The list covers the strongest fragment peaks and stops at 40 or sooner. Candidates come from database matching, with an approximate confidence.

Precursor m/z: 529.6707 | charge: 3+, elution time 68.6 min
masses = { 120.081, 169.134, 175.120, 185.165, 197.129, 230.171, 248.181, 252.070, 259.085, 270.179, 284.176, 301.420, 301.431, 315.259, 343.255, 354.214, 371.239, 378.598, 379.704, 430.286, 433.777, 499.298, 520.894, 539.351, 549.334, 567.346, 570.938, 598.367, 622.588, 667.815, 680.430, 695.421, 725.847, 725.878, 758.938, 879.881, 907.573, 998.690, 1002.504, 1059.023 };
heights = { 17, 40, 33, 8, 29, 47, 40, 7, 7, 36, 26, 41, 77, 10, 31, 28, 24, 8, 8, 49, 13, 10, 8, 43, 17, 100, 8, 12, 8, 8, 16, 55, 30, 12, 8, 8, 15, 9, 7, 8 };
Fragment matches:
  175.120 y1
  371.239 y3
  499.298 y4
  598.367 y5
  695.421 y6
  907.573 y8
  343.255 b1
  430.286 b2
  567.346 b3
  284.176 b3²⁺
  680.430 b4
  354.214 y3-NH3
  549.334 b3-H2O
  315.259 a1
  539.351 a3
  169.134 internal PV-CO
  197.129 internal PV
  230.171 intact tag
Call: [TMT6plex]-ISHLVLPVQPVR (0.99)
PTMs: a TMT 6/10/11-plex tag on the N-terminus | Elemental formula: C71[13C]4H128N19[15N]O17 | Theoretical neutral mass: 1585.9871 Da | Intensity explained: 61% | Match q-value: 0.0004 | From protein: Torsin-1A-interacting protein 2 (Tor1aip2, Q8BYU6) | Residues: 482-493 | Measured neutral mass: 1585.990 Da | Order not fixed by the main ion series: V5-L6, P10-V11

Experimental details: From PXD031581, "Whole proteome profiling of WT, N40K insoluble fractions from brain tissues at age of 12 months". Derived from Mus musculus. Conditions of this sample: run type: fraction series; material: hippocampus; time: 12 months of age; extract: RIPA-insoluble fraction (8 M urea, 2% SDS); tmt mix: wild type and N40K transgenic; fraction: 34. Digestion of the proteins employed trypsin. MS instrument: Q Exactive HF | fragmentation: HCD.